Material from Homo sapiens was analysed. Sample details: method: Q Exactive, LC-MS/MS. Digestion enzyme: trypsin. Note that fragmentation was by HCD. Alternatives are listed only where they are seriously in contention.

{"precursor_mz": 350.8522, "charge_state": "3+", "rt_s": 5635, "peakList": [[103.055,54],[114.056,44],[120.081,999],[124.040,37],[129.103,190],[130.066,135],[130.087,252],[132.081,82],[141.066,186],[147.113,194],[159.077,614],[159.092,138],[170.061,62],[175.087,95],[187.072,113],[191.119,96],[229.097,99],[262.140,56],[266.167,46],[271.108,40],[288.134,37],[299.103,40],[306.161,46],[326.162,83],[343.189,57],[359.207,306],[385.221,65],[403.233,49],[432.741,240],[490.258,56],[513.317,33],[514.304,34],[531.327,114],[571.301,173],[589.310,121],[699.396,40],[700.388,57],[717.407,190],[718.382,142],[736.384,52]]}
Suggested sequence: DAFWRLDK [99%]
Precursor error: +5.1 ppm
Cleavages seen: 5 of 7
Taxon: Homo sapiens
Residues the ladder does not order: D1-A2, R5-L6
Fragment annotation: [(120.081, "immonium F"), (129.103, "y1-H2O"), (130.087, "y1-NH3"), (147.113, "y1"), (159.077, "a2"), (159.092, "immonium W"), (187.072, "b2"), (262.140, "y2"), (266.167, "y4++"), (343.189, "int. WR"), (359.207, "y5++"), (385.221, "int. RLD"), (432.741, "y6++"), (490.258, "int. FWR"), (513.317, "y4-H2O"), (514.304, "y4-NH3"), (531.327, "y4"), (571.301, "int. WRLD"), (699.396, "y5-H2O"), (717.407, "y5")]